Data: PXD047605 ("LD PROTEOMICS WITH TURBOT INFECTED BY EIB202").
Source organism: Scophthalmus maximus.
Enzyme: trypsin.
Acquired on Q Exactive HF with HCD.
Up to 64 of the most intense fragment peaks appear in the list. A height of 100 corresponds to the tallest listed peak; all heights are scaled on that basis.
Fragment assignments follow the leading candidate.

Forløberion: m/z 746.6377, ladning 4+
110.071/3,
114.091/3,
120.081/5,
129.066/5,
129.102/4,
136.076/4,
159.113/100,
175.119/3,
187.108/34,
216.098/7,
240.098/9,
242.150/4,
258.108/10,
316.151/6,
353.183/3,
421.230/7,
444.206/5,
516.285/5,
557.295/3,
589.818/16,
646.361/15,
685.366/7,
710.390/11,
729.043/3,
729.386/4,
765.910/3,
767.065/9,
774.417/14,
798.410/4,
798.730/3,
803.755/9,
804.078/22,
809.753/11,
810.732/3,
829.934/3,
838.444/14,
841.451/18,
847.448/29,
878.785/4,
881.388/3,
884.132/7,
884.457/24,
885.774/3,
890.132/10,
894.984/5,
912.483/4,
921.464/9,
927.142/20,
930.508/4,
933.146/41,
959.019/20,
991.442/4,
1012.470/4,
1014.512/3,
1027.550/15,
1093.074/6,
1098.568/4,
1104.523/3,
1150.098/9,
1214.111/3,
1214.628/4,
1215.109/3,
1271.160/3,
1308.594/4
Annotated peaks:
| m/z | ion |
|---|---|
| 110.07 | immonium H |
| 120.08 | immonium F |
| 129.07 | internal-GA |
| 159.11 | a2+ |
| 175.12 | y1+ |
| 187.11 | b2+ |
| 240.10 | internal-EQ-H2O |
| 242.15 | internal-QL |
| 258.11 | internal-EQ |
| 316.15 | b3+ |
| 444.21 | b4+ |
| 516.29 | y9++ |
| 557.30 | b5+ |
| 589.82 | y10++ |
| 646.36 | y11++ |
| 685.37 | y18+++ |
| 710.39 | y12++ |
| 729.04 | y19+++ |
| 765.91 | y13-NH3++ |
| 767.07 | y20+++ |
| 774.42 | y13++ |
| 809.75 | y21+++ |
| 829.93 | y14-NH3++ |
| 838.44 | y14++ |
| 847.45 | y22+++ |
| 890.13 | y23+++ |
| 894.98 | y15++ |
| 930.51 | y16++ |
| 933.15 | y24+++ |
| 959.02 | y17++ |
| 1027.55 | y18++ |
| 1093.07 | y19++ |
| 1150.10 | y20++ |
| 1214.11 | y21++ |
Potential peptides: {"SVEQLQNMHGAIQQQLFSSTTLRPNR": 0.99}
Mods: none | Calculated mass: 2982.5094 Da | Error: +4.1 ppm | Intensity explained: 69% | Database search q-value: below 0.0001 | Precursor neutral mass: 2982.522 Da | Order not shown by the fragments: S1-V2, S18-N25